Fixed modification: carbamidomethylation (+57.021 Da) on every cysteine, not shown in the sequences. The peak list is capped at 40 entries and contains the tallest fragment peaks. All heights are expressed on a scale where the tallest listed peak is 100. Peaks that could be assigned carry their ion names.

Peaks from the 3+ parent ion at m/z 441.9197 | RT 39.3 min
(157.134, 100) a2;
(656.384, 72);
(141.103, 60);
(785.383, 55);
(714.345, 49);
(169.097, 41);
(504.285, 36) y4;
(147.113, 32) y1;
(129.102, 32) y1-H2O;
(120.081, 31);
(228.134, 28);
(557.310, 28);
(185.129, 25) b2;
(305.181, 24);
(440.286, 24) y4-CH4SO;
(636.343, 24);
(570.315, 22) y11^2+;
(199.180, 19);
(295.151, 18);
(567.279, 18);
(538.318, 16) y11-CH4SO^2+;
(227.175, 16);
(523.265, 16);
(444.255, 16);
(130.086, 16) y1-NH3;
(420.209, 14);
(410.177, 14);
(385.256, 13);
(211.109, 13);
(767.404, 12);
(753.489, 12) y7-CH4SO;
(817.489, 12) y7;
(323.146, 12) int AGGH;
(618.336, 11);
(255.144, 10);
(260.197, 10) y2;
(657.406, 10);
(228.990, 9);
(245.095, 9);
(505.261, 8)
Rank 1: ALAGGHSLIPM[Oxidation]LK
Match confidence: highly likely
Alternatives: none
Theoretical neutral mass: 1322.7380 Da
Matched intensity: 35%
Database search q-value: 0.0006
Precursor neutral mass: 1322.737 Da
Order not fixed by the main ion series: A1-L2, A3-H6, S7-I9, P10-M11

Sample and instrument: Proteolysis was carried out with trypsin. Acquisition: HCD on Orbitrap Exploris 480.